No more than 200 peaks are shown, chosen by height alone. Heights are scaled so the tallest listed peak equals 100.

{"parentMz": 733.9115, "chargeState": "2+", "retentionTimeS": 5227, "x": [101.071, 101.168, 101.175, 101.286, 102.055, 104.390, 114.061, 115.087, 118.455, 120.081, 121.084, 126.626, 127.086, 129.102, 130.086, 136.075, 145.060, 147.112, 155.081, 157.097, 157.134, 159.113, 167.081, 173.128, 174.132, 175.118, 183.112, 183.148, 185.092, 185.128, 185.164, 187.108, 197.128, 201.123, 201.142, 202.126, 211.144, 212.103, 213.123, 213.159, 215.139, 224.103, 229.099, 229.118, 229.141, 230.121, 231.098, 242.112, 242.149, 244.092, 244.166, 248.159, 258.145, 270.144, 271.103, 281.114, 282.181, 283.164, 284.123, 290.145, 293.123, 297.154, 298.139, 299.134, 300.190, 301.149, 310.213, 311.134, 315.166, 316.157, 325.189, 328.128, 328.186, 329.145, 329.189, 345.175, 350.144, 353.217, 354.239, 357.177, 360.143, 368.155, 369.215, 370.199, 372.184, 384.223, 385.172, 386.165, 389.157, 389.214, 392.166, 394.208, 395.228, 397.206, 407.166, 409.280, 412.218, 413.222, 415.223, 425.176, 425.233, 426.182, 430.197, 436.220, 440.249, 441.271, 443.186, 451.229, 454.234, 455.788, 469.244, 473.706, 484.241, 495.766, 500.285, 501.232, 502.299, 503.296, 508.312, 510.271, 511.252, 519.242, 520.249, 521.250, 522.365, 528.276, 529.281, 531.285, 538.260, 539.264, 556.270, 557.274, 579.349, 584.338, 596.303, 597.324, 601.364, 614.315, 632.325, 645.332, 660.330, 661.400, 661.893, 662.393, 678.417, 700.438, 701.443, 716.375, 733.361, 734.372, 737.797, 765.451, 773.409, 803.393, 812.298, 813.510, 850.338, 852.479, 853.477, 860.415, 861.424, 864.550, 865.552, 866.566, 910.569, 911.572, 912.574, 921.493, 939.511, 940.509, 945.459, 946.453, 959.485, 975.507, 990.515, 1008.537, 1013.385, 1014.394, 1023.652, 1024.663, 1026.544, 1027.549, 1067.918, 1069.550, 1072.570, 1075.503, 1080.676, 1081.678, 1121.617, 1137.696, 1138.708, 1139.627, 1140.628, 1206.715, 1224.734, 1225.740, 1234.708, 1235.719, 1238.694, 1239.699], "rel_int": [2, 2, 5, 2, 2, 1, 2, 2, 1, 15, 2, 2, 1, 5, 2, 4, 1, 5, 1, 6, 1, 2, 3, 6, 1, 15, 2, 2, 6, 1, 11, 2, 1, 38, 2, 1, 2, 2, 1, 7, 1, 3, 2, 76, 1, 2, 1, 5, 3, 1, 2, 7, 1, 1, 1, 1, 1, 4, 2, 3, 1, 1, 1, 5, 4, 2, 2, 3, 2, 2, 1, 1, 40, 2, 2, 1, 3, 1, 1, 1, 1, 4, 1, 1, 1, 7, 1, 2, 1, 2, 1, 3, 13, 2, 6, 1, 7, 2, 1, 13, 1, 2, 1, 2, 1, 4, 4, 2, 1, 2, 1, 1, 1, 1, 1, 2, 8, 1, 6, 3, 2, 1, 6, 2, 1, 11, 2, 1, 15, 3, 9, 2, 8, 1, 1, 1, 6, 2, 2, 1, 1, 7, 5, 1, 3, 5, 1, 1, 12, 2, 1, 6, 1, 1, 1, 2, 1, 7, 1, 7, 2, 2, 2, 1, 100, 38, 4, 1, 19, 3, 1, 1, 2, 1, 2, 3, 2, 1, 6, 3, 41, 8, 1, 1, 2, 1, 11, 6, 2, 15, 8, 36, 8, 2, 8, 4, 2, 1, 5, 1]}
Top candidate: DLVLSSSSVALFTK [0.99]
PTMs: none
Calculated monoisotopic mass: 1465.8028 Da
Mass error: +3.8 ppm
Share of listed intensity explained: 41%
Bonds covered: 12 of 13
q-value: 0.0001
Source protein: Aminotransferase class I/classII large domain-containing protein (AXG93_496s1190, A0A176VR21)
Protein positions: 760-773
Species: Marchantia polymorpha
Observed mass: 1465.808 Da
Order not fixed by the main ion series: D1-L2
Annotation: b2 229.118, y10 1026.544, b3 328.186, a2 201.123, y11 1139.627, y9 939.511, Imm-F 120.081, y3 395.228, internal LV-CO 185.164, y10 M+1 1027.549, y5 579.349, y11 M+1 1140.628, internal LV 213.159, y2 248.159, y8 852.479, y4 508.312, y7 765.451, y12 1238.694, y1-H2O 129.102, y1 147.112, b4 441.271, a3 300.190, y10-H2O 1008.537, y6 678.417, y9 M+1 940.509, y11-H2O 1121.617, b3 M+1 329.189, internal SV-CO 159.113, b2 M+1 230.121, internal SV 187.108, y1-NH3 130.086, Imm-F M+1 121.084, a2 M+1 202.126, internal SVA 258.145, b6-H2O 597.324, y8 M+1 853.477, internal AL 185.128, internal SSVA 345.175, y9-H2O 921.493, internal AL-CO 157.134, y12 M+1 1239.699

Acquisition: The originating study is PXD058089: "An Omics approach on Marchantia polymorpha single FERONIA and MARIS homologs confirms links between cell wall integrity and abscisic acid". In terms of species, the sample is from Marchantia polymorpha. The sample: run type: fraction series; material: thallus with rhizoids; pooled conditions: Tak-1, Tak-2, Mpfer-1, Mpmri-1; extract: strong cation exchange fractionation; fraction: SCX fraction 5. Cleaved with trypsin. Instrument: Q Exactive Plus (fragmentation by HCD).